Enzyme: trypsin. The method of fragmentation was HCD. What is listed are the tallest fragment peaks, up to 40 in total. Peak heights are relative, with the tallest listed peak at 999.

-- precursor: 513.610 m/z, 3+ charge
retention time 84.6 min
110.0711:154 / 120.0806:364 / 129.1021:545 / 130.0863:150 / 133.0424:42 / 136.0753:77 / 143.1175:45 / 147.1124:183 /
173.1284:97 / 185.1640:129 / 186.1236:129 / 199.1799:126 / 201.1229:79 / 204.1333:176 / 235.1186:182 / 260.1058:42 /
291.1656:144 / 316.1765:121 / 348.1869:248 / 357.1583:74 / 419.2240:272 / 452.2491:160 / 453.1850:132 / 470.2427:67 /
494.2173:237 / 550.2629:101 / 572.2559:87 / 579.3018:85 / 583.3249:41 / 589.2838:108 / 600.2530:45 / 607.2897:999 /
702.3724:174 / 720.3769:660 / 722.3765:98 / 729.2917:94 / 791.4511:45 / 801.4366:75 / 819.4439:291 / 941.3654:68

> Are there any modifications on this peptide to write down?
Yes. To be listed: carbamidomethylation on C4.

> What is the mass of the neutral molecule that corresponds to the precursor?
(m/z − 1.00728) × 3 = 1537.808 Da.

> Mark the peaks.
y1 +K = 147.1124; y2 +G = 204.1333; y3 +S = 291.1656; y4 +G = 348.1869; y5 +A = 419.2240; y6 +M = 550.2629; y7 +G = 607.2897; b2 +HP = 235.1186; b4 +VC(cam) = 494.2173; y1-H2O = 129.1021; y1-NH3 = 130.0863; y2-H2O = 186.1236; b3-H2O = 316.1765; b6-H2O = 702.3724; b7-H2O = 801.4366; int. VC(cam) = 260.1058; int. PVC(cam) = 357.1583; int. PVC(cam)L = 470.2427; int. PVC(cam)LL = 583.3249; Imm-H = 110.0711; Imm-C(cam) = 133.0424

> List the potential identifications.
HPVC(cam)LLVLGMAGSGK
P(correct): 99%
Next best: none close